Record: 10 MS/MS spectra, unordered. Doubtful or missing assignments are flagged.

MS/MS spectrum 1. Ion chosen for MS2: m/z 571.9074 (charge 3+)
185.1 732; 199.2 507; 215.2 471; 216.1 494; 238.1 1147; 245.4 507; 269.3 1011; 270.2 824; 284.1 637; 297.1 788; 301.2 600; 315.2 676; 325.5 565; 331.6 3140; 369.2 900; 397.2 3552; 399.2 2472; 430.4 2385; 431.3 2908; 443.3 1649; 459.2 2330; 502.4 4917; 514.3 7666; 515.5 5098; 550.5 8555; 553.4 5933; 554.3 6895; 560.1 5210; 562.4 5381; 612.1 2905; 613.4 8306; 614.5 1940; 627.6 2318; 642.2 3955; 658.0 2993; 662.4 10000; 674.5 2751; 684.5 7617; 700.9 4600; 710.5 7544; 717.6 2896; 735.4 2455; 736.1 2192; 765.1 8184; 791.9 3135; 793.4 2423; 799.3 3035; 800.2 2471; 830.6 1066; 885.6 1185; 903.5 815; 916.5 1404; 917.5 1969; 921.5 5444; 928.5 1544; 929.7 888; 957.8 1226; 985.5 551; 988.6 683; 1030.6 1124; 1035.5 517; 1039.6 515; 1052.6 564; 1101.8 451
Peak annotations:
ion	m/z
y5	662.4
y9 2+	554.3
b9	921.5
y4	502.4
b12 2+	642.2
y3	431.3
y10 2+	612.1
y6	793.4
y1	185.1
y2	284.1
b10	1052.6
y3 2+	216.1
Interpretation: SSTSEDANEMC[Carbamidomethyl]AFVR[Label:13C(6)15N(4)] - very strong, 99%
Mods: carbamidomethylation on C11 and a heavy SILAC label on R15 | Bond coverage: 8 of 14 | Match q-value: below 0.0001 | Taxon: Staphylococcus aureus | Observed mass: 1712.700 Da | Order not shown by the fragments: S1-E5, A7-E9

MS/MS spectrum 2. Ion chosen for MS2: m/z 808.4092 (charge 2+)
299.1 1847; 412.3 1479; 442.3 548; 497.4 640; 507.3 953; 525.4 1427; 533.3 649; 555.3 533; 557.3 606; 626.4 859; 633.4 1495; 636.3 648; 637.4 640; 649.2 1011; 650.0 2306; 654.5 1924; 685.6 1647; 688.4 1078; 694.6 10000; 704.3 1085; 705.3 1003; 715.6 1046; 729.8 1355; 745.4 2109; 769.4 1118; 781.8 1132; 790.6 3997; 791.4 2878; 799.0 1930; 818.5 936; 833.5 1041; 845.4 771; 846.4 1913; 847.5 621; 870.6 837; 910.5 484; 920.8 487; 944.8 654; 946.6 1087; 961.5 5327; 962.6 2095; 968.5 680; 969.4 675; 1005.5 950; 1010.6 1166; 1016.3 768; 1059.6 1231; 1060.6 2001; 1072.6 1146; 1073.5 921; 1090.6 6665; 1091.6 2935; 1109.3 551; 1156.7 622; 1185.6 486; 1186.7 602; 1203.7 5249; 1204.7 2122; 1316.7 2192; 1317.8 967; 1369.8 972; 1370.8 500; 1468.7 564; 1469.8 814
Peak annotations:
ion	m/z
y10	1090.6
y9	961.5
y11	1203.7
y10 13C	1091.6
y12-H2O 2+	650.0
y12	1316.7
y11 13C	1204.7
y7	745.4
y9 13C	962.6
parent-H2O 2+	799.0
b6	654.5
y8	846.4
b3	299.1
b4	412.3
b5	525.4
y10-H2O	1072.6
b7	769.4
y6	688.4
y13 2+	715.6
b13	1369.8
y12 13C	1317.8
b5-H2O	507.3
a6	626.4
b8	870.6
b6-H2O	636.3
a5	497.4
b11	1156.7
y8 13C	847.5
y11-NH3	1186.7
b14	1468.7
y4-NH3	442.3
y5-H2O	555.3
b13 13C	1370.8
y11-H2O	1185.6
b9-NH3	910.5
Interpretation: NALIIEDTGDNNVVK with an M+1 precursor - strong, 90%
Mods: none | Bond coverage: 11 of 14 | Taxon: Staphylococcus aureus | Observed mass: 1614.804 Da (M+1 peak) | Order not shown by the fragments: N1-A2, D10-N11, N12-V13

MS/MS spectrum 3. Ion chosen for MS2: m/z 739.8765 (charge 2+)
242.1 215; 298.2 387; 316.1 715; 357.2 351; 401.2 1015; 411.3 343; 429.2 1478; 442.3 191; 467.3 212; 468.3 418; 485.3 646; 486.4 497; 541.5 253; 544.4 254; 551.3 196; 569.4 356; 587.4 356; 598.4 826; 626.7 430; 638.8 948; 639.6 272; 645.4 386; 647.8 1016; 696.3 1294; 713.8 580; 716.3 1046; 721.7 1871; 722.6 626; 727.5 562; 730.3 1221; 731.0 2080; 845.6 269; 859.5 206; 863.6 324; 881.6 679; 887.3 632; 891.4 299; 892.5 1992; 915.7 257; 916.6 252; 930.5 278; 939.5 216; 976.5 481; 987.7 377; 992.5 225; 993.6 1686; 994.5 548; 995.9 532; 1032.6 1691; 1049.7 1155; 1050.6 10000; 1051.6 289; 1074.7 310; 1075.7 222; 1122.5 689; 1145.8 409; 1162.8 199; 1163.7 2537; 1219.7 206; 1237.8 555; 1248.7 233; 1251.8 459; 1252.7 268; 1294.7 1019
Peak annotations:
ion	m/z
y9	1050.6
y10	1163.7
parent-H2O 2+	731.0
y7	892.5
y9-H2O	1032.6
y8	993.6
b4	429.2
y12 2+	696.3
b7-H2O	716.3
y11	1294.7
y11 2+	647.8
a4	401.2
y5	598.4
b3	316.1
b10	1122.5
b8	881.6
y4	485.3
y6-H2O	727.5
b11	1237.8
b9	994.5
y10-H2O	1145.8
b3-H2O	298.2
b6	587.4
b6-H2O	569.4
y3	357.2
b4-H2O	411.3
b8-H2O	863.6
y9 13C	1051.6
y2	242.1
y4-H2O	467.3
b11-H2O	1219.7
Interpretation: SPMIGTFFLQDSK[Label:13C(6)15N(2)] - very strong, 99%
Mods: a heavy SILAC label on K13 | Bond coverage: 10 of 12 | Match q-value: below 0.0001 | Taxon: Staphylococcus aureus | Observed mass: 1477.738 Da | Order not shown by the fragments: S12-K13

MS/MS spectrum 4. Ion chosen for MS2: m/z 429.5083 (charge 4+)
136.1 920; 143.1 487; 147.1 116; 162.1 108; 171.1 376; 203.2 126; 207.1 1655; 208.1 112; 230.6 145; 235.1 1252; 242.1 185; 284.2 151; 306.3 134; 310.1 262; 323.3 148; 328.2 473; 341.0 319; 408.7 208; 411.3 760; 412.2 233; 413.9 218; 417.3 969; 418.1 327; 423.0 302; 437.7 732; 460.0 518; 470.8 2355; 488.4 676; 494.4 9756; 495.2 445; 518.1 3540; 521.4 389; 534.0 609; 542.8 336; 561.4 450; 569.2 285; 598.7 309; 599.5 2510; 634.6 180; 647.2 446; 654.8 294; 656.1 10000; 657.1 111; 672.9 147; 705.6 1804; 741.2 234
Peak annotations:
ion	m/z
y11 2+	656.1
y13 3+	494.4
b5 or y14 3+	518.1
y10 2+	599.5
y12 3+	470.8
y12 2+	705.6
a2	207.1
b2 or y2-NH3	235.1
immonium Y	136.1
y7 2+	411.3
b9 2+	521.4
y9 2+	542.8
Interpretation: YAAVLLR[Label:13C(6)15N(4)]PFLTHAPK[Label:13C(6)15N(2)] - very strong, 99%
Mods: a heavy SILAC label on R7 and a heavy SILAC label on K15 | Bond coverage: 7 of 14 | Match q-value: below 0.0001 | Taxon: Staphylococcus aureus | Observed mass: 1714.004 Da | Order not shown by the fragments: Y1-A2, R7-P8, L10-K15

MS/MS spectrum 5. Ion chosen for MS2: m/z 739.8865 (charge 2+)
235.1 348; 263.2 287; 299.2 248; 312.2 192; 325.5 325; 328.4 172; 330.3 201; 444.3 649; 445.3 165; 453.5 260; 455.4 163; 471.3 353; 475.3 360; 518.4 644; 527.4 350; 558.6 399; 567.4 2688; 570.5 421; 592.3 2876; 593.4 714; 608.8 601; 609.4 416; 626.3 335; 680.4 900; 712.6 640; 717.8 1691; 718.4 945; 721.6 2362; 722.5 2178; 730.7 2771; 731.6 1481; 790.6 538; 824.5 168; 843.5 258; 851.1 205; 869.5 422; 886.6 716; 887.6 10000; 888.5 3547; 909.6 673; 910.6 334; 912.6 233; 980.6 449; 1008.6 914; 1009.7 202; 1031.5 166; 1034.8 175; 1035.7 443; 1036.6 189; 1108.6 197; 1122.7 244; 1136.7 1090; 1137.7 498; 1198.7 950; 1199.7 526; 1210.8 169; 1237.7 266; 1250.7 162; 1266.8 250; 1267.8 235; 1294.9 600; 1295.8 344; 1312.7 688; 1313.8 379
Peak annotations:
ion	m/z
y8	887.6
y8 13C	888.5
b4	592.3
parent-H2O 2+	730.7
b9	1136.7
y10-H2O	1198.7
a6	718.4
b8	1008.6
b4 13C	593.4
b7	909.6
y8 2+	444.3
b11	1294.9
y7	790.6
b9 13C	1137.7
a8	980.6
y9-H2O	1035.7
y8-H2O	869.5
y5	570.5
y4	471.3
y9 2+	527.4
b11 13C	1295.8
b7 13C	910.6
b2	263.2
b10	1237.7
a11	1266.8
b8 13C	1009.7
Interpretation: VYYR[Label:13C(6)15N(4)]PGYVQTGR[Label:13C(6)15N(4)] - very strong, 99%
Mods: a heavy SILAC label on R4 and a heavy SILAC label on R12 | Bond coverage: 9 of 11 | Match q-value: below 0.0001 | Taxon: Staphylococcus aureus | Observed mass: 1477.758 Da | Order not shown by the fragments: V1-Y2, G6-Y7

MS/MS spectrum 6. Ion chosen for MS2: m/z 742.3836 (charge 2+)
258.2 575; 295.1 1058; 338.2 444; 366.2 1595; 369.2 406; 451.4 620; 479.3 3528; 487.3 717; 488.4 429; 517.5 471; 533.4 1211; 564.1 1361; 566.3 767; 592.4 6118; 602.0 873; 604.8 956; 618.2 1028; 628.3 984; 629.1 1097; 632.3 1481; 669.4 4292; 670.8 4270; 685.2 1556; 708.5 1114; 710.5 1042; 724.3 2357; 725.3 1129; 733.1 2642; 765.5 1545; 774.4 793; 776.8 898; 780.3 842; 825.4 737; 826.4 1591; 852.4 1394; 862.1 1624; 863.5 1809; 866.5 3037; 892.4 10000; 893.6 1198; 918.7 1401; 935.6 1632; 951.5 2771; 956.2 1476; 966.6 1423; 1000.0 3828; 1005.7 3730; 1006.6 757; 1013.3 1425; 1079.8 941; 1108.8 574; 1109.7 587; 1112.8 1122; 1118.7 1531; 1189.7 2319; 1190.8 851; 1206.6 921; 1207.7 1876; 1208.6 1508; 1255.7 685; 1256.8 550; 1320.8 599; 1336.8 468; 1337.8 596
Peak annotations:
ion	m/z
y7	892.4
b5	592.4
b11 2+	669.4
y8	1005.7
b4	479.3
b8	951.5
y10	1189.7
b3	366.2
y9	1118.7
y5	632.3
b7	852.4
y4	533.4
y7 13C	893.6
b2	295.1
b9	1079.8
y10 13C	1190.8
y8 13C	1006.6
a4	451.4
b11	1337.8
y2-H2O	258.2
a3	338.2
Interpretation: [Delta:H(2)C(2)]-HMALLPYVKEEQ - strong, 85%
Mods: an acetaldehyde adduct on the N-terminus | Bond coverage: 8 of 11 | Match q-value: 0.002 | Taxon: Staphylococcus aureus | Observed mass: 1482.753 Da | Order not shown by the fragments: H1-M2, P6-Y7

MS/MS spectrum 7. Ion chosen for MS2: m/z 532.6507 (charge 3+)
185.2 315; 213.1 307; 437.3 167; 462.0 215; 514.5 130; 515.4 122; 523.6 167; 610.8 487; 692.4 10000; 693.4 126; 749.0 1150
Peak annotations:
ion	m/z
y11 2+	692.4
y12 2+	749.0
y10 2+	610.8
a2	185.2
b2	213.1
y11 3+	462.0
Interpretation: VLYFAEIK[Label:13C(6)15N(2)]DILQK[Label:13C(6)15N(2)] - strong, 90%
Mods: a heavy SILAC label on K8 and a heavy SILAC label on K13 | Bond coverage: 3 of 12 | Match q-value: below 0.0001 | Taxon: Staphylococcus aureus | Observed mass: 1594.930 Da | Order not shown by the fragments: F4-K13

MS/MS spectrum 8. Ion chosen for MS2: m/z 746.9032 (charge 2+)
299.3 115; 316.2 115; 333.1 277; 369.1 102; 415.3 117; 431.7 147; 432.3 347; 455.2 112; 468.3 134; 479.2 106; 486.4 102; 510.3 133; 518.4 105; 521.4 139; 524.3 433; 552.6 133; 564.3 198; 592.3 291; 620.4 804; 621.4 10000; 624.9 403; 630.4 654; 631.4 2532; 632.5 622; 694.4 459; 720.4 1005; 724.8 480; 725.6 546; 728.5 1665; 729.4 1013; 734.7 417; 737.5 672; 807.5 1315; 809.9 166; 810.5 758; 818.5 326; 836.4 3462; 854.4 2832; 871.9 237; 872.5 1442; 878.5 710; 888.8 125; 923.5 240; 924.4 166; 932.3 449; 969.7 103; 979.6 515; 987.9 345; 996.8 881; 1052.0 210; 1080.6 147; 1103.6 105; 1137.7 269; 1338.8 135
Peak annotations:
ion	m/z
y6	621.4
b9-H2O	854.4
b9	872.5
y8	807.5
y7	720.4
y9	878.5
y10	979.6
y5	524.3
y13-H2O 2+	624.9
y12	1137.7
Interpretation: ILEGTTASVPPQGGR[Label:13C(6)15N(4)] - very strong, 99%
Mods: a heavy SILAC label on R15 | Bond coverage: 7 of 14 | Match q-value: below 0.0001 | Taxon: Staphylococcus aureus | Observed mass: 1491.792 Da | Order not shown by the fragments: I1-E3, G4-T5, P11-R15

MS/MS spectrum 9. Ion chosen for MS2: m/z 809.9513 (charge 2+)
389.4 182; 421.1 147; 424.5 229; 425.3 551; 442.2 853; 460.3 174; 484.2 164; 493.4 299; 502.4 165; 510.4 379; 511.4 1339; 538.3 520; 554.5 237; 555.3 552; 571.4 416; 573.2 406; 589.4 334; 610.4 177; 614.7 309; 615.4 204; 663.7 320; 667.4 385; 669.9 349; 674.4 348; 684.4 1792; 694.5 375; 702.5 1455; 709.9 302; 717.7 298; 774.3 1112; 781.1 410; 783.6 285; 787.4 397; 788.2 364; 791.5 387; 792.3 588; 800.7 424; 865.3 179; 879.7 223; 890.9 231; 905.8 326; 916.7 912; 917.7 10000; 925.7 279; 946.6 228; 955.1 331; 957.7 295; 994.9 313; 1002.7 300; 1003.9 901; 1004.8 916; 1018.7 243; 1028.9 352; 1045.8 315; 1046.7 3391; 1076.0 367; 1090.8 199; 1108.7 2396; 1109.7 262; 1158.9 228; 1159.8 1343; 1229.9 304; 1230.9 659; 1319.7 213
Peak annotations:
ion	m/z
y9	917.7
y10	1046.7
b11	1108.7
b7-H2O	684.4
b7	702.5
y11	1159.8
y5	511.4
b5-H2O	442.2
y12	1230.9
b6-H2O	555.3
a7	674.4
y5-H2O	493.4
b11 13C	1109.7
b11-H2O	1090.8
y6	610.4
b5	460.3
Interpretation: SIGMAIEPPLVPTTGK[Label:13C(6)15N(2)] - strong, 90%
Mods: a heavy SILAC label on K16 | Bond coverage: 6 of 15 | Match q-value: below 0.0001 | Taxon: Staphylococcus aureus | Observed mass: 1617.888 Da | Order not shown by the fragments: S1-M4, P8-L10, P12-K16

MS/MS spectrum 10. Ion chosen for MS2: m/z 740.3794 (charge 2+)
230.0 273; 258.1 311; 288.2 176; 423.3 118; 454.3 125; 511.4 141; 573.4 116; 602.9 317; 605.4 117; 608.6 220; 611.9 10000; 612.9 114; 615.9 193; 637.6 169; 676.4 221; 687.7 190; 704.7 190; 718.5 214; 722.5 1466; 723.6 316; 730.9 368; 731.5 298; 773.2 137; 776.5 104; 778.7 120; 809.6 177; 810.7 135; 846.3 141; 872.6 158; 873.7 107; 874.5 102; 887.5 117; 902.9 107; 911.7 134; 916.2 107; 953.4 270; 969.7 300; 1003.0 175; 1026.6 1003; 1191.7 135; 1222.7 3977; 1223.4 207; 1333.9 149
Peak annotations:
ion	m/z
y11 2+	611.9
y11	1222.7
y9	1026.6
y11-H2O 2+	602.9
b2	258.1
y8	969.7
parent-H2O 2+	731.5
a2	230.0
y12 2+	676.4
Interpretation: [Carbamidomethyl]-AEPVGC[Carbamidomethyl]TATILYK - moderate, 70%; AE[Carbamidomethyl]PVGC[Carbamidomethyl]TATILYK - very weak, 5%
Observed mass: 1478.744 Da

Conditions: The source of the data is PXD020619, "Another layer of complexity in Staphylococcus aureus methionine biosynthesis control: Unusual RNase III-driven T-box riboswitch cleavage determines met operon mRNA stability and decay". The sample was sourced from Staphylococcus aureus subsp. aureus str. Newman. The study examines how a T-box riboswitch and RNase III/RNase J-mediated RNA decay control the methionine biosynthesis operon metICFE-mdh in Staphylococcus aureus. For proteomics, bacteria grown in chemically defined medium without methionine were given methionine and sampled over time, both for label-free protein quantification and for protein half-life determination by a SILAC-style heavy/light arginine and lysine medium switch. Glass-bead lysis, TCEP reduction, iodoacetamide alkylation, tryptic in-solution digest, C18 ZipTip desalting; nanoLC (20 cm C18, 180 min acetonitrile gradient) on Orbitrap Elite/Velos Pro, full scan at 60,000 resolution, top-20 CID MS/MS in ion trap. Protease used: trypsin. MS2 resolution: low (0.5 m/z tolerance).